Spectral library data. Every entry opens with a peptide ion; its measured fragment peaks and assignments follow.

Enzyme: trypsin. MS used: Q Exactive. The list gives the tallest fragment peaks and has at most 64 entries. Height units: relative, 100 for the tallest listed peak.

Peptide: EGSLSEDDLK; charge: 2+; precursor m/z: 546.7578
102.056 | 24 = a1
104.053 | 4
110.072 | 11
129.102 | 85 = y1-18
130.087 | 35 = y1-17
136.076 | 12
141.066 | 8
143.118 | 3
147.113 | 70 = y1
155.118 | 9
159.076 | 10 = a2
169.061 | 32 = b2-18
171.077 | 3
171.113 | 10
173.129 | 49 = internal-SL-28
175.087 | 6
175.119 | 13
183.113 | 10 = internal-SL-18
186.124 | 12
187.072 | 17 = b2
189.087 | 17 = internal-SE-28
201.106 | 3
201.123 | 17 = internal-SL
204.134 | 30
212.139 | 4
217.082 | 30 = internal-SE
228.097 | 10
238.082 | 4
240.135 | 7
242.150 | 4
242.186 | 7 = y2-18
256.093 | 23 = b3-18
260.197 | 71 = y2
274.102 | 10 = b3
291.167 | 31
323.171 | 27
326.115 | 4
332.108 | 13 = internal-SED
341.182 | 11
342.093 | 11 = internal-EDD-18
344.127 | 4
360.104 | 9 = internal-EDD
375.222 | 15 = y3
419.166 | 3
429.126 | 7
438.199 | 4
444.174 | 5
447.137 | 45 = internal-SEDD
457.193 | 14
490.252 | 27 = y4
514.209 | 3
515.202 | 4
532.221 | 10
560.219 | 12
601.282 | 6 = y5-18
619.292 | 23 = y5
667.318 | 3
688.321 | 8 = y6-18
706.327 | 100 = y6
708.343 | 3
716.301 | 4
819.407 | 6 = y7
906.446 | 4 = y8
963.446 | 3 = y9
Reliability: secure, 99%